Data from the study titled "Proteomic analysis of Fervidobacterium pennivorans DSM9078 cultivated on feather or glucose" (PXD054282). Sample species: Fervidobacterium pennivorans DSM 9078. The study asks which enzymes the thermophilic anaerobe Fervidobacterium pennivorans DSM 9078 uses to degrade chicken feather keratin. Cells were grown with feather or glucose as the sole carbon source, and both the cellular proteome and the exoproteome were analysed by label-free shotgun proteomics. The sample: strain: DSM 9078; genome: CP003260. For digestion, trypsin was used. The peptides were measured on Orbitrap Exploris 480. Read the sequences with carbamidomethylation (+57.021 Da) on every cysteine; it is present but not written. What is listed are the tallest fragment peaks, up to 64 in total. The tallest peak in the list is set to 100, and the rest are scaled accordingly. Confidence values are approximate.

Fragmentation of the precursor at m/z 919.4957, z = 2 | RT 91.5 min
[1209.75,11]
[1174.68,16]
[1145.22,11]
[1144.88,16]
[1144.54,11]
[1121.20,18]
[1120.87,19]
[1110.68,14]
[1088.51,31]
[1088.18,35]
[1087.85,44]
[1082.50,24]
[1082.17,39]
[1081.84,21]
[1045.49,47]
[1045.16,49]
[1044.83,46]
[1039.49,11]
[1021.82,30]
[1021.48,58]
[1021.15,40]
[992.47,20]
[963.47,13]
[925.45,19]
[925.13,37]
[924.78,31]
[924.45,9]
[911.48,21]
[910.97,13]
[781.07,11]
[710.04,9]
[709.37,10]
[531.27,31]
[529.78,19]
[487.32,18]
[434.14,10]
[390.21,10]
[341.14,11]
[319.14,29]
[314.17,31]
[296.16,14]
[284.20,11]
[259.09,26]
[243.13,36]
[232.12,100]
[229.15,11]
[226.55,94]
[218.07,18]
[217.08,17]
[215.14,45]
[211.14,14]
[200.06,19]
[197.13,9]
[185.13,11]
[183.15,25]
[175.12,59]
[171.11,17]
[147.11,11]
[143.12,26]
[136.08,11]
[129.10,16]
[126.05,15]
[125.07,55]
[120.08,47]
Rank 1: FGNVM[Oxidation]VSNM[Oxidation]ILLGALVK, 0.90
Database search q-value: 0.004 | Taxon: Fervidobacterium pennivorans | Observed mass: 1836.977 Da | Residues the ladder does not order: F1-N3, V4-V6, S7-L12, G13-V16
Peak assignments:
* 147.11 = y1
* 487.32 = y5
* 1174.68 = y11
* 319.14 = b3
* 129.10 = y1-H2O
* 229.15 = y2-NH3
* 1110.68 = y11-CH4SO
* 120.08 = imm F